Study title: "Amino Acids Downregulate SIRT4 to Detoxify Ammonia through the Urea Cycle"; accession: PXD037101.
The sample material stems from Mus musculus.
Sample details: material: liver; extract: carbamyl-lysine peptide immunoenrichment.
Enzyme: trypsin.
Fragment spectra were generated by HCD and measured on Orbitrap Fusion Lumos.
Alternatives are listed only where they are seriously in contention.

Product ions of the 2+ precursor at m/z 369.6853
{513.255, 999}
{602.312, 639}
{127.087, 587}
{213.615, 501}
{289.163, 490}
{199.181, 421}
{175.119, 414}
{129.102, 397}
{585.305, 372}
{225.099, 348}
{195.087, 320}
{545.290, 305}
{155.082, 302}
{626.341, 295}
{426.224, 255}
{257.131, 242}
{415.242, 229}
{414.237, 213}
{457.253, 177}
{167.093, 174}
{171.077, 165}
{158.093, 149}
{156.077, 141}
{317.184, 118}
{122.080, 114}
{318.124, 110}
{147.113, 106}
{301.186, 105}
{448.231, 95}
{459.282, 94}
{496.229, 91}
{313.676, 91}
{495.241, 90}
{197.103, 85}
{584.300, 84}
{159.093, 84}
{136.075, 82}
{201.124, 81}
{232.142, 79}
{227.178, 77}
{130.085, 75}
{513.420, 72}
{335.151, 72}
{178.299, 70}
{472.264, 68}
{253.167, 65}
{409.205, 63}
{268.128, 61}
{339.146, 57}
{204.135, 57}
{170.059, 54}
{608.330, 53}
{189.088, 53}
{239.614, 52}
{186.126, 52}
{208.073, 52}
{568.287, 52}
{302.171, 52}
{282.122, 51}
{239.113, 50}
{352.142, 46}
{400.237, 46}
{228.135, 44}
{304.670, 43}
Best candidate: PGASHNR, probability 0.98
PTMs: none; Chemical formula: C29H47N13O10; Monoisotopic mass: 737.3569 Da; Share of listed intensity explained: 34%; Cleavages seen: 5 of 6; Source protein: Deoxynucleoside triphosphate triphosphohydrolase SAMHD1 (Samhd1, Q60710); Residues: 190-196; Organism: Mus musculus; Neutral mass: 737.356 Da; Peptide ends: one end was not made by the enzyme; Order taken from the database: P1-G2
What each peak is: 513.26 (y_4); 127.09 (a_2); 289.16 (y_2); 175.12 (y_1); 155.08 (b_2); 426.22 (y_3); 257.13 (y_4++); 158.09 (y_1-NH3); 496.23 (y_4-NH3); 495.24 (y_4-H2O); 584.30 (y_5); 339.15 (int SHN)